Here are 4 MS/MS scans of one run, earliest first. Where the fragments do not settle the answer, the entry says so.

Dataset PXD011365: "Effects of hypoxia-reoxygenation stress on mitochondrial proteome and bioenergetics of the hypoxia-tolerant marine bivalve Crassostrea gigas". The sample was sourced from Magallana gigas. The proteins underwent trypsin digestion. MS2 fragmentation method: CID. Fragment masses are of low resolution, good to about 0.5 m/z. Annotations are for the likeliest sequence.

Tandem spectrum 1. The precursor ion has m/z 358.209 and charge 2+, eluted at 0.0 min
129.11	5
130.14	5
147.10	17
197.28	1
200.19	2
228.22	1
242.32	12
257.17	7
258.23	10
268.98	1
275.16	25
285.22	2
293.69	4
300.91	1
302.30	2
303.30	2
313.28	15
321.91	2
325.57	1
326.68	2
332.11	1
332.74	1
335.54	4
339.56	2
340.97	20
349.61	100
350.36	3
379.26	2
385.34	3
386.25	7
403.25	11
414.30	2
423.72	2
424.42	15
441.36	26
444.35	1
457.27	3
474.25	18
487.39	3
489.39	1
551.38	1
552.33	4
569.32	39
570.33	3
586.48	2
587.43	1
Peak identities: y1-H2O 129.11 | y1 147.10 | y2-H2O 200.19 | b2 242.32 | y3-H2O 257.17 | y3-NH3 258.23 | y3 275.16 | a3 285.22 | b3 313.28 | precursor-H2O 2+ 349.61 | y4-NH3 386.25 | y4 403.25 | b4 441.36 | y5-NH3 457.27 | y5 474.25 | b6-NH3 552.33 | b6 569.32 | b6 13C 570.33
Hits: {"LQAQGAK": "70%"}

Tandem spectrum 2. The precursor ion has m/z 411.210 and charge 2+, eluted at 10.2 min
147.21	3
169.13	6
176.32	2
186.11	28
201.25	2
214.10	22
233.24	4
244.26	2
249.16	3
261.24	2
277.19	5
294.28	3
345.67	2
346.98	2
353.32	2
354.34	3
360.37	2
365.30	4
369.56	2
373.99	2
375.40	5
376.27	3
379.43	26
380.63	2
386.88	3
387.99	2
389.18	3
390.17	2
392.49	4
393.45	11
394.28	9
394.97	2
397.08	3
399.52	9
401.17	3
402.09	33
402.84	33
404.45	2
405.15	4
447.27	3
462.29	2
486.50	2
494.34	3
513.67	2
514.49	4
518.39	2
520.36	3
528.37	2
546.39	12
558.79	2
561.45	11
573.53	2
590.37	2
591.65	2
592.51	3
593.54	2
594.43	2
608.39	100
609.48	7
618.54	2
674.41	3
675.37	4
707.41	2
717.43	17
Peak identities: y1 147.21 | a2 186.11 | b2 214.10 | y2-NH3 277.19 | y2 294.28 | y3 365.30 | precursor-H2O 2+ 402.09 | y4 494.34 | y5 608.39 | y5 13C 609.48 | b6 675.37
Hits: {"NVNEAFK": "90%"}
Elemental formula: C36H56N10O12
Cleavages seen: 5 of 6

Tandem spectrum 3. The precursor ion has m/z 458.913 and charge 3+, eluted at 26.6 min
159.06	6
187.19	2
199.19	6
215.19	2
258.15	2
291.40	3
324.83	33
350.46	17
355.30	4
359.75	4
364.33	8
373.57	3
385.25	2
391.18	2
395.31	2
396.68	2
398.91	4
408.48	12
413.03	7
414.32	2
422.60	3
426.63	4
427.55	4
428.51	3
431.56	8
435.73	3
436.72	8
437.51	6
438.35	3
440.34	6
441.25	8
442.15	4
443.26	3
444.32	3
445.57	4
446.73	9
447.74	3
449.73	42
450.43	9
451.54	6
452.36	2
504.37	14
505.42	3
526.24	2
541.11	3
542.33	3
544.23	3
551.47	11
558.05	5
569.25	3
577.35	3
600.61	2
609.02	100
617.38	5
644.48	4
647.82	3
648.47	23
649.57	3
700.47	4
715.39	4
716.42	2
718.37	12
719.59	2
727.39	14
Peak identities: no ion series assigned
Hits: none found

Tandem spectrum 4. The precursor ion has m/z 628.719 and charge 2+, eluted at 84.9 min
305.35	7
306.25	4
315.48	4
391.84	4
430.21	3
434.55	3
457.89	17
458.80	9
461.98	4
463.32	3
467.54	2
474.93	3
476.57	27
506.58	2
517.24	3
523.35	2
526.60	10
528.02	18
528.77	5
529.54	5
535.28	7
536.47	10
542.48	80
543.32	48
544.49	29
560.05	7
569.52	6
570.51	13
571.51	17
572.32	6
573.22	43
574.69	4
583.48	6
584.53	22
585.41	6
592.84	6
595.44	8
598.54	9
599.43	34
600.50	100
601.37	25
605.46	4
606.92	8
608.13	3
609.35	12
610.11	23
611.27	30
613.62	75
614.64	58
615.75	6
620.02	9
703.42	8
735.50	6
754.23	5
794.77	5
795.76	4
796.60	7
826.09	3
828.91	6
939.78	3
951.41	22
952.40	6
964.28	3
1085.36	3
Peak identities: no ion series assigned
Hits: not identified